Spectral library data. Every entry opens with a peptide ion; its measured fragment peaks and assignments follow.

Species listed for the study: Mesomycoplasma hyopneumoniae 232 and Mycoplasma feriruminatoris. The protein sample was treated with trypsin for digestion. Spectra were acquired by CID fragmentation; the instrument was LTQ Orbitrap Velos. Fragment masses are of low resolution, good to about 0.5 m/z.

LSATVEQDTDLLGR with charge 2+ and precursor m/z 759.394
232.1 10 y2
242.0 3
323.2 4
328.1 4 y3-NH3
341.3 6
345.2 11 y3
355.2 6 b4-H2O
373.3 3 b4
426.3 3
436.2 7
444.2 5 a5
454.3 10 b5-H2O
458.3 9 y4
470.3 4
472.2 5 b5
555.5 3
565.3 4
573.3 13 y5 or a6
574.3 3
583.3 7 b6-H2O
615.1 3
624.0 6
650.2 7
650.9 6
659.4 12 y12(2+)
670.5 7
674.4 23 y6
675.4 8 y6 iso1
676.4 3
685.5 3
692.8 3
694.0 7
703.1 3
711.5 4 b7-H2O
715.1 4
717.7 4
723.9 3
729.3 5 b7
771.4 4 y7-H2O
789.4 37 y7
790.4 9 y7 iso1
844.6 6
900.5 10 y8-NH3
901.5 5 y8-NH3 iso1
917.5 38 y8
918.5 15 y8 iso1
1011.6 3
1028.5 8 y9-H2O
1029.4 9 y9-NH3
1042.5 3 b10-H2O
1046.5 100 y9
1047.5 34 y9 iso1
1060.5 5 b10
1145.6 25 y10
1146.7 10 y10 iso1
1156.6 3 b11-NH3
1173.6 5 b11
1174.7 3 b11 iso1
1246.7 14 y11
1247.8 5 y11 iso1
1268.8 10 b12-H2O
1286.8 6 b12
1287.7 5 b12 iso1
1317.7 7 y12
Estimated probability: 99%

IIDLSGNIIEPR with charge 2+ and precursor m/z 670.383
199.1 8 a2
227.1 7 b2
272.2 82 y2
342.2 34 b3
383.2 7 y3-H2O
401.3 90 y3
402.2 10 y3 iso1
411.2 16
427.4 10 a4
455.3 7 b4
514.3 78 y4
515.4 10 y4 iso1
524.4 10 b5-H2O
542.4 14 b5
614.0 8 y11(2+)
616.3 7
627.5 20 y5
634.5 7
637.9 11
641.2 8
695.5 7 b7-H2O
696.5 12 b7-NH3
713.5 16 b7
741.5 17 y6
749.8 8
755.6 7
759.9 11
782.9 7
783.9 11
788.8 8
792.5 8
798.5 100 y7
799.5 19 y7 iso1
808.7 14
809.6 21 b8-NH3
810.6 9 b8-NH3 iso1
817.6 10
821.9 24
824.7 7
825.9 28
826.6 34 b8
827.6 22 b8 iso1
831.6 24
844.2 9
850.2 12
851.1 12
855.7 12
856.5 7
860.6 8
885.5 94 y8
886.6 20 y8 iso1
921.8 13
922.7 17
939.6 74 b9
940.6 24 b9 iso1
955.7 7
998.7 18 y9
999.7 7 y9 iso1
1050.8 8
1051.7 12
1068.6 59 b10
1069.6 18 b10 iso1
1113.6 65 y10
1114.7 23 y10 iso1
Estimated probability: 99%

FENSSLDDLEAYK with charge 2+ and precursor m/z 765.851
249.1 13 a2
277.1 25 b2
310.2 11 y2
381.2 28 y3
391.2 12 b3
460.3 7 b4-H2O
478.2 8 b4
510.4 17 y4
511.4 7 y4 iso1
512.3 7
529.3 7
547.3 10 b5-H2O
601.4 8
610.1 15
619.0 35 y11-H2O(2+)
620.0 7
623.3 22 y5
624.5 11 y5 iso1
627.7 10
643.5 7
653.0 7
660.3 16 b6-H2O
661.4 13
678.4 10 b6
680.2 7
692.7 10
694.1 11
701.8 23
702.4 20
703.1 14
712.7 6
721.3 10 y6-NH3
724.7 7
730.2 10
733.2 10
734.3 9
737.5 10
738.5 32 y6
739.4 18 y6 iso1
853.5 100 y7
854.5 36 y7 iso1
855.7 12
908.4 7 b8
910.5 7
934.5 10
953.6 7
966.6 85 y8
967.5 37 y8 iso1
968.7 11
1021.6 7 b9
1053.5 68 y9
1054.6 28 y9 iso1
1055.8 6
1104.7 8
1140.6 38 y10
1141.6 17 y10 iso1
1236.5 7 y11-H2O
1237.6 14 y11-NH3
1254.6 61 y11
1255.6 38 y11 iso1
1256.7 12
1367.9 10
1384.0 7
1384.8 10 b12
Estimated probability: 99%

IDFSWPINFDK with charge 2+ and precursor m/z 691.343
229.1 2
369.2 2
376.2 4 b3
403.2 3
409.2 5 y3
415.1 2
445.2 3 b4-H2O
460.1 3
463.3 3 b4
484.1 10
485.2 2
502.3 3
511.5 3
517.2 2
518.2 7
519.3 2
523.3 8 y4
536.1 4
546.1 2
568.5 3
577.3 9 y9(2+)
578.1 4
586.3 2
587.4 3
603.4 2
604.4 4
613.3 3
616.2 2
621.3 7 a5
622.5 4
625.7 3
629.6 2
631.3 13 b5-H2O
632.4 3 b5-H2O iso1
636.3 3 y5
643.4 3
645.2 2
646.4 2
647.5 2
649.2 16 b5
650.3 7 b5 iso1
655.4 2
659.3 3
661.0 2
663.4 3
715.6 2
716.6 2
732.4 2
733.4 100 y6
734.4 28 y6 iso1
789.5 2
792.6 2
841.5 2 b7-H2O
859.5 2 b7
873.9 2
904.4 2
919.5 25 y7
920.5 10 y7 iso1
1006.6 11 y8
1007.6 6 y8 iso1
1153.7 7 y9
1154.6 7
1268.7 2 y10
1269.7 2
Estimated probability: 99%

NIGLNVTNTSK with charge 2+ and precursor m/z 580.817
183.1 1
200.1 18 a2
201.2 1
211.1 3 b2-NH3
226.2 1
228.1 17 b2
229.1 1
233.1 1
268.1 2
285.1 9 b3
335.2 2 y3
370.4 1
398.2 5 b4
449.3 6 y4
450.3 2 y4 iso1
458.4 1
467.4 1
478.1 2
479.2 1
495.4 4 b5-NH3
512.4 2
515.1 2
520.1 2
523.9 13 y10(2+)
528.9 9
533.4 1
540.6 1
545.7 1
546.6 2
549.0 3
550.3 24 y5
551.3 4 y5 iso1
554.2 1
555.1 4
594.3 5 b6-NH3
595.5 4
596.3 2
611.4 7 b6
612.4 1 b6 iso1
624.7 3
649.4 10 y6
650.4 3 y6 iso1
657.1 2
678.2 1
680.7 1
686.9 3
695.4 3 b7-NH3
712.4 1
713.3 1
728.5 1
746.5 2
763.4 35 y7
764.4 10 y7 iso1
876.5 9 y8
877.5 3 y8 iso1
893.1 2
915.6 1
916.5 4 y9-NH3
933.5 100 y9
934.5 39 y9 iso1
935.1 2
937.1 1
1056.6 4
1057.6 2
Estimated probability: 99%

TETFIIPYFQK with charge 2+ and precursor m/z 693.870
221.1 2
231.0 6 b2
233.2 3
249.1 3
261.0 5
275.1 3 y2
276.1 2
314.1 10 b3-H2O
332.1 7 b3
344.1 6
362.2 5
408.2 6
422.2 16 y3
423.2 3 y3 iso1
425.2 3
427.3 3
433.2 4
443.2 5
445.3 3
451.2 2 a4
457.3 3
461.2 19 b4-H2O
473.3 3
475.3 4
479.2 6 b4
491.2 3
518.2 3
536.2 13
537.2 5
540.3 3
546.3 3
547.4 3
554.2 6
556.2 13
557.3 2
558.4 2
564.3 8 a5
570.0 26 y9-H2O(2+)
571.0 7
574.2 36 b5-H2O
575.3 7 b5-H2O iso1
579.0 7
585.3 7 y4
586.4 2 y4 iso1
592.3 21 b5
593.4 5 b5 iso1
595.4 2
651.4 3
659.2 3
660.4 2
663.0 5
664.3 9 y5-H2O
665.3 7
705.3 5 b6
777.5 2 y6-H2O
795.5 100 y6
796.4 32 y6 iso1
908.6 42 y7
909.5 14 y7 iso1
965.6 2 b8
1055.6 16 y8
1056.6 8 y8 iso1
1156.6 21 y9
1157.6 11 y9 iso1
Estimated probability: 99%